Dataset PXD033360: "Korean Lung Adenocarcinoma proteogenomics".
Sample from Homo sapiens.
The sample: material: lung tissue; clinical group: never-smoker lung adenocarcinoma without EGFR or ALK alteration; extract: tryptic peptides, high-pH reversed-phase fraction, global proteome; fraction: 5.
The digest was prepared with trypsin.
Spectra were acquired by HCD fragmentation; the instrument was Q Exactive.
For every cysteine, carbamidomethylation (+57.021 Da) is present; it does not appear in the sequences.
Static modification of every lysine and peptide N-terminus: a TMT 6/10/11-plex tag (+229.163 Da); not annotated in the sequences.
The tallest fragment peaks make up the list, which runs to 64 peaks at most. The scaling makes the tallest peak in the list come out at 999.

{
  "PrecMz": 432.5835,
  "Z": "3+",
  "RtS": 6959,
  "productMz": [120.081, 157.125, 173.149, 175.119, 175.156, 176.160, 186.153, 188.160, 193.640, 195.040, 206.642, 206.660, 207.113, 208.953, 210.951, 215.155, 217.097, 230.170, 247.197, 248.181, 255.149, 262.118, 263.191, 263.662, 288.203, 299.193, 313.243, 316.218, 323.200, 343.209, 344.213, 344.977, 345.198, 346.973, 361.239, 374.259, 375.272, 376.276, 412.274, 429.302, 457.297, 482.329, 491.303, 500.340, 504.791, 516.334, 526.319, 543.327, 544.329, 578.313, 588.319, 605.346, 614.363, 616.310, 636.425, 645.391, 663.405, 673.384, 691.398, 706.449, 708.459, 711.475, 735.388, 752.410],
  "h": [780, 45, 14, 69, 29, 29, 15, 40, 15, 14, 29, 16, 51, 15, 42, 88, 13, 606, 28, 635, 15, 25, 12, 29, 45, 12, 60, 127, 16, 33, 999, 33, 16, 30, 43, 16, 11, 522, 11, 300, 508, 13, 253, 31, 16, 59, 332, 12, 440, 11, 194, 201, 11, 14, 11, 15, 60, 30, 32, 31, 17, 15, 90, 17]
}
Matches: {"NISFNDK": "99%"}
Modified residues: only the fixed ones; Precursor error: -0.0 ppm; Residues the ladder does not order: none
Matched peaks: 120.081 imm. F | 230.170 intact tag | 262.118 internal-FN | 316.218 a1 | 344.213 b1 | 376.276 y1 | 429.302 a2 | 457.297 b2 | 491.303 y2 | 516.334 a3 | 526.319 b3-H2O | 544.329 b3 | 588.319 y3-NH3 | 605.346 y3 | 663.405 a4 | 673.384 b4-H2O | 691.398 b4 | 735.388 y4-NH3 | 752.410 y4